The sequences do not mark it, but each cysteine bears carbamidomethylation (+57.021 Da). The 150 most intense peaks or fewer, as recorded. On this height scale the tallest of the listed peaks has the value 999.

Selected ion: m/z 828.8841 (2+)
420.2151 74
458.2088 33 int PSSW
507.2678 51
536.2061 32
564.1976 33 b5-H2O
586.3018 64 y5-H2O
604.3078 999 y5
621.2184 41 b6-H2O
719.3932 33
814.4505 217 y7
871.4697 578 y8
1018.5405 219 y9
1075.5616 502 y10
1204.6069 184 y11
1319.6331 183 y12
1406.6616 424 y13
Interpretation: SYSDEGFGPIPSSWK
Confidence: confident
Modifications: none
Bond coverage: 8 of 14
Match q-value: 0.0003
Neutral mass: 1655.754 Da
Residues the ladder does not order: S1-Y2, P9-I10, P11-K15

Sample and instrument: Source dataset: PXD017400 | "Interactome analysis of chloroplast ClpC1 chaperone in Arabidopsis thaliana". The biological source of the sample is Arabidopsis thaliana. In vivo substrate trapping of the chloroplast chaperone CLPC1 in Arabidopsis thaliana. Rosette leaf extracts from plants expressing STREPII-tagged CLPC1 wild type or a Walker B trap mutant were affinity purified and analysed by gel-slice LC-MS/MS to find enriched interactors. The sample: material: rosette leaf, StrepTactin affinity eluate. Protease for the digest: trypsin. Spectrometer: Q Exactive.